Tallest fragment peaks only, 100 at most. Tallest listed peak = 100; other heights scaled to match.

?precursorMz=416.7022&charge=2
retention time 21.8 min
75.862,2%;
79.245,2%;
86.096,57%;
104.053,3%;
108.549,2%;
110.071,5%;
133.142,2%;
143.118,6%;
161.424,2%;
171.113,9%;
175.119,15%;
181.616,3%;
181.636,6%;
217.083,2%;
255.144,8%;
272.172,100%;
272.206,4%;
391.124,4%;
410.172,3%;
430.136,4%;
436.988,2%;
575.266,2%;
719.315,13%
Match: IGSGMDPR 99%
Mods: none; Molecular formula: C33H57N11O12S; Share of listed intensity explained: 82%; Backbone bonds with an ion: 5 of 7; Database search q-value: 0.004; Precursor neutral mass: 831.390 Da; Peptide ends: one end was not made by the enzyme; Order not shown by the fragments: G4-D6
Peaks accounted for: imm. L/I at 86.096, imm. M at 104.053, a2 at 143.118, b2 at 171.113, y1 at 175.119, y2-NH3 at 255.144, y2 at 272.172, y5 at 575.266, y7 at 719.315

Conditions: The sample material stems from Arabidopsis thaliana. Conditions of this sample: genotype: DCS1 overexpression (YFP tag); treatment: immunoprecipitation bait DCS1 (YFP tag). Digestion was done with trypsin. Recorded with HCD fragmentation (instrument: Orbitrap Fusion).